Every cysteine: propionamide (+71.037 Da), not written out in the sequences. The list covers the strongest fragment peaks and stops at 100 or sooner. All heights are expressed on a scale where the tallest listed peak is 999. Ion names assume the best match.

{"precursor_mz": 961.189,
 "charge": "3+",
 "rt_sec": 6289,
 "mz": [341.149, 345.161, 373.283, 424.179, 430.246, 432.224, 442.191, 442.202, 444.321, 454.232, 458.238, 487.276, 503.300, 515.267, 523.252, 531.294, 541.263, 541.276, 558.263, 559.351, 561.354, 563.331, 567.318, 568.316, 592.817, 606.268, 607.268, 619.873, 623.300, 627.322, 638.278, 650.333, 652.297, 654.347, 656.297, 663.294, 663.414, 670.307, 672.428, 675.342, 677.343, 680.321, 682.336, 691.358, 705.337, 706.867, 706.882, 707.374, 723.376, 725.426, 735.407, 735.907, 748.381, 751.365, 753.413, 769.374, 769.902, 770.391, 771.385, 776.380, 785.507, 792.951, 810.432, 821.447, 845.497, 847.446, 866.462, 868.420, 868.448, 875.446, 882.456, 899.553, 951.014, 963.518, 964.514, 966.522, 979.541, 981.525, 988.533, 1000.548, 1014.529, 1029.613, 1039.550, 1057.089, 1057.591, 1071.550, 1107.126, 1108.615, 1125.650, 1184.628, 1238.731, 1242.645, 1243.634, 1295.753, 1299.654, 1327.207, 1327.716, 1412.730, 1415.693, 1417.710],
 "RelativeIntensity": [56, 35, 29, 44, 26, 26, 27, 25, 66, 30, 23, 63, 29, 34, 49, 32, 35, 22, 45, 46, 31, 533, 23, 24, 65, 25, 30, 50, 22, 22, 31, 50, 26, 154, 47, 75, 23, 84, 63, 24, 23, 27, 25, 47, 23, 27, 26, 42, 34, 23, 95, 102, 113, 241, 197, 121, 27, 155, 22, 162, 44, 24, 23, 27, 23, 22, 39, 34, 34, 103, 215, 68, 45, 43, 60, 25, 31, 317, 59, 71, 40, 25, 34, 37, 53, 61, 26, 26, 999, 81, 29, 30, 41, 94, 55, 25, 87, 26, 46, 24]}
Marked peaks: 345.161 int. GLC, 373.283 y3, 442.191 int. PDGAT, 444.321 y4, 454.232 int. IPEN, 541.263 int. PDGATV, 559.351 y5, 563.331 y10++, 619.873 y11++, 652.297 b7-H2O, 670.307 b7, 672.428 y6, 682.336 int. PENLID, 735.407 y13++, 735.907 y13++ M+1, 751.365 b8-H2O, 769.374 b8, 785.507 y7, 882.456 b9, 899.553 y8, 951.014 y18++, 963.518 b10-H2O, 981.525 b10, 1000.548 y19++, 1057.089 y20++, 1057.591 y20++ M+1, 1108.615 y10-NH3, 1125.650 y10, 1238.731 y11, 1242.645 b13, 1295.753 y12, 1299.654 b14, 1327.207 y26++, 1412.730 b15
Likeliest peptide: DIPDGATVLVGGFGLCGIPENLIDALLK, probability 0.99
PTMs: only the fixed ones
Elemental formula: C130H213N31O40S
Explained intensity: 55%
Cleavages seen: 17 of 27
Protein: Succinyl-CoA:3-ketoacid coenzyme A transferase 1, mitochondrial (OXCT1, P55809)
Location: 52-79
Organism: Homo sapiens

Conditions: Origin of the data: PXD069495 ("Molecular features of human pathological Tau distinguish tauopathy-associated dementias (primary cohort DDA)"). The sample was prepared from Homo sapiens. The sample: material: cerebral cortex; clinical group: Alzheimer disease; extract: sarkosyl-insoluble fraction. Proteolytic enzyme: trypsin. Instrument used: timsTOF Pro.